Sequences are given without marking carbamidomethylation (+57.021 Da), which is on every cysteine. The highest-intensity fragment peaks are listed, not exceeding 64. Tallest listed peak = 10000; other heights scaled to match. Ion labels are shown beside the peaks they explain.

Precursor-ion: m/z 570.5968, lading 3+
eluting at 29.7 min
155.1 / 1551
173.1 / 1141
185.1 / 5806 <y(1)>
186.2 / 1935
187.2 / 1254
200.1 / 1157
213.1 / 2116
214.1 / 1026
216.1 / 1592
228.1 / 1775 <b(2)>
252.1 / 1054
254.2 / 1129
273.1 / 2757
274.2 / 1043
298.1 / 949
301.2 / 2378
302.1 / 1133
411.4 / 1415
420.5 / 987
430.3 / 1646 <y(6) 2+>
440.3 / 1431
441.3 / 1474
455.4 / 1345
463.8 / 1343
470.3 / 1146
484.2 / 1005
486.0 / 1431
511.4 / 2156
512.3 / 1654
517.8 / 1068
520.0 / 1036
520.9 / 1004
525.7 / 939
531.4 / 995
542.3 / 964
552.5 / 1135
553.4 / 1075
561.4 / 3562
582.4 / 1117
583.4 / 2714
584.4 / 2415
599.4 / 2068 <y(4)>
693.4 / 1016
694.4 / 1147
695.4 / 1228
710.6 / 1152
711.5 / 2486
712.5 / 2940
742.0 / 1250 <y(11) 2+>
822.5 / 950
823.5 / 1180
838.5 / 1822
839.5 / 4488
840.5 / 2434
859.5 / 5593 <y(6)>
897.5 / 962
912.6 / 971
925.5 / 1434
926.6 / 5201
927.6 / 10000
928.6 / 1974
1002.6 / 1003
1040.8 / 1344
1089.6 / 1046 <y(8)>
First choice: VQYTETEPYHNYR(+10), 0.35
Observed mass: 1708.769 Da

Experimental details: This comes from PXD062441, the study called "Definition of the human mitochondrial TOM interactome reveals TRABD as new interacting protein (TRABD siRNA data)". The biological source of the sample is Homo sapiens. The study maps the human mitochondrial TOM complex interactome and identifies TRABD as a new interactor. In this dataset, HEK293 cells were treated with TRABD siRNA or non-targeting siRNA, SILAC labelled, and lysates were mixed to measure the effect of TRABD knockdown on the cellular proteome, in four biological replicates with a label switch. The sample: strain: HEK293 Flp-In T-REx; material: whole cell lysate; medium: SILAC DMEM high glucose with 10% dialyzed FBS; time: 72 h after siRNA transfection; silac mix: TRABD siRNA versus non-targeting siRNA. Digested with trypsin. Note that the data were acquired on Orbitrap Ascend with HCD fragmentation. The fragment scans are low resolution (about ±0.5 m/z).